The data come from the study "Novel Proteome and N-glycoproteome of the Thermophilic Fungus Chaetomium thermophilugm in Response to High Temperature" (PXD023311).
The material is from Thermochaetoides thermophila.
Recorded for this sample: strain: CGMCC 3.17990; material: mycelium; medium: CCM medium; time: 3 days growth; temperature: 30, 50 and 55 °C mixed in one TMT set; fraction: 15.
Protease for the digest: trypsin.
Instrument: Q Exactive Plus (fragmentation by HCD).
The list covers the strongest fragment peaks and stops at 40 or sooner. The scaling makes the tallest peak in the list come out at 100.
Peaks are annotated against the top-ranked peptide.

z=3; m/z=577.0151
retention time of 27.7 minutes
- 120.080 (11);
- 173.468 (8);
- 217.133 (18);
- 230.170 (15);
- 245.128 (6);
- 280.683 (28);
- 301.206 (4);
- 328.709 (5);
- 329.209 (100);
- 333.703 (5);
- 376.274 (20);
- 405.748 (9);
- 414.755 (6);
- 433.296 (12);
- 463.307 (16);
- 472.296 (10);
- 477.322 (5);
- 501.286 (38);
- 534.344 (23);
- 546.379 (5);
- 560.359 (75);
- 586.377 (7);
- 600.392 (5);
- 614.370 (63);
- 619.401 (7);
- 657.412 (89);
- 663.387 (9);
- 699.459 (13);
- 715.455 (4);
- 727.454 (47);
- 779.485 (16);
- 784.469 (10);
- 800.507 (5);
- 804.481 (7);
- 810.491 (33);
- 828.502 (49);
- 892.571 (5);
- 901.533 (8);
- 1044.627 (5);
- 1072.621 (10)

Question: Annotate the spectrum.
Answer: 376.274 y1 +K[+229.1629], 463.307 y2 +S, 560.359 y3 +P, 280.683 y3^2, 657.412 y4 +P, 329.209 y4^2, 804.481 y5 +F, 901.533 y6 +P, 301.206 b1 +[+229.1629]-A, 501.286 b3 +AE, 614.370 b4 +I, 727.454 b5 +L, 828.502 b6 +T, 1072.621 b8 +PF, 810.491 b6-18, 586.377 a4, 800.507 a6, 1044.627 a8, 217.133 internal-PF-28, 245.128 internal-PF, 120.080 imm(F), 230.170 intact tag

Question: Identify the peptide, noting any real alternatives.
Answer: [+229.1629]-AAEILTPFPPSK[+229.1629] (very high)
Another precursor seems to contribute: [+229.1629]-SIGIVPGLVEGTK[+229.1629] (3+), giving 477.322 y2, 534.344 y3, 600.392 b4, 663.387 y4, 699.459 b5